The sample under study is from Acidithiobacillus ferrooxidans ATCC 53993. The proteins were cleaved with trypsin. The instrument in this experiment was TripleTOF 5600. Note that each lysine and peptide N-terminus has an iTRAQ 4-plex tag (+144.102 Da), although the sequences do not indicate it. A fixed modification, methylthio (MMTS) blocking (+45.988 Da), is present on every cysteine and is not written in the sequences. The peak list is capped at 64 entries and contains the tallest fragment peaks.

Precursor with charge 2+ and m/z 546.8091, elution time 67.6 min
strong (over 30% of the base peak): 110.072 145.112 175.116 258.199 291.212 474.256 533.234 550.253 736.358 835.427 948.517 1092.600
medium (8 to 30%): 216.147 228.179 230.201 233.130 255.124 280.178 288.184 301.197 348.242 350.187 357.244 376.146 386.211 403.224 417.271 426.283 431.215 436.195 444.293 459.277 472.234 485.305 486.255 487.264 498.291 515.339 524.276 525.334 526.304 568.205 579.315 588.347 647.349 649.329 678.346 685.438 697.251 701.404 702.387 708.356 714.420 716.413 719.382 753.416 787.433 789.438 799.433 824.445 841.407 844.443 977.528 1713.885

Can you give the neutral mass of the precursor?
Multiplying (m/z − 1.00728) by 2 gives a neutral mass of 1091.604 Da.

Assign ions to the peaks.
175.116  y1
230.201  a1
376.146  int(PYD)
426.283  b3-H2O
444.293  b3
533.234  y4-NH3
550.253  y4
649.329  y5
736.358  y6
835.427  y7

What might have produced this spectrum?
LVSVPYDR
Match confidence: almost certain

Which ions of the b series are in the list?
b3.